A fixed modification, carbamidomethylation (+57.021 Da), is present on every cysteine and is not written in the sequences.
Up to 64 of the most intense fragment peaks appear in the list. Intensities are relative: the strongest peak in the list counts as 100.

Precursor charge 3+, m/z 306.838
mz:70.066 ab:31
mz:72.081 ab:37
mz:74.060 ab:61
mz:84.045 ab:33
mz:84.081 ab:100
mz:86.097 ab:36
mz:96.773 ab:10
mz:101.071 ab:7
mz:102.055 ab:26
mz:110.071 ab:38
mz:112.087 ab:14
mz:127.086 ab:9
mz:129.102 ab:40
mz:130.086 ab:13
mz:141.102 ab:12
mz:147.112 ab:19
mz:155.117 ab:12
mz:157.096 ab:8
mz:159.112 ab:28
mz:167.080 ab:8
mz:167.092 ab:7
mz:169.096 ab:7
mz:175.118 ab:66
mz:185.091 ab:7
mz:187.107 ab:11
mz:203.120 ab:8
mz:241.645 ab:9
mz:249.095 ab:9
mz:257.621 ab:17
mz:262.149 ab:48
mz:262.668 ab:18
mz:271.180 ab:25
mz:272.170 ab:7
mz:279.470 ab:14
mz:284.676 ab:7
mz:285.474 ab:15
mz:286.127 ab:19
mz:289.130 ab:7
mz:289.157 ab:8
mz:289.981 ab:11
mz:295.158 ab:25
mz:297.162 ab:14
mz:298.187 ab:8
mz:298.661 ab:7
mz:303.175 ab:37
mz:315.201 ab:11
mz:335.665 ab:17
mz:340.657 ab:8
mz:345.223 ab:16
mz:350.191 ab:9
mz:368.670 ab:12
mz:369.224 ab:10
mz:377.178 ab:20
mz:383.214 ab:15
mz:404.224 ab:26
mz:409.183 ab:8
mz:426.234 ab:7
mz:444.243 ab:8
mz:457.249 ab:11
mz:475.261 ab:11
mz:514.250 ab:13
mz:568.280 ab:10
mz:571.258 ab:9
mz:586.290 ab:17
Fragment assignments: 84.08 [K-NH3 immonium], 175.12 [y1], 74.06 [T immonium], 303.18 [y2], 72.08 [V immonium], 84.05 [E-H2O immonium], 102.06 [E immonium], 404.22 [y3], 586.29 [y5-H2O], 112.09 [R-NH3 immonium], 315.20 [b3], 475.26 [y4], 457.25 [y4-H2O], 444.24 [b4], 101.07 [Q immonium], 426.23 [b4-H2O]
Peptide: KSVEATQR
Estimated probability: 0.99
PTMs: none
Formula: C37H67N13O14
Matched intensity: 39%
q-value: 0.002
Neutral mass: 917.492 Da
Stretches of unproven order: K1-V3

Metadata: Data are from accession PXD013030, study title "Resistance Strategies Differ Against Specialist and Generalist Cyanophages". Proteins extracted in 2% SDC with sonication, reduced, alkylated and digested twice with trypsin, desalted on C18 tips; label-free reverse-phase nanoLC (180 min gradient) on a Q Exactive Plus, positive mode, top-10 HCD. Sample conditions: organism: Synechococcus; treatment: cyanophage infection. Proteins were digested with trypsin. Fragmentation technique: HCD.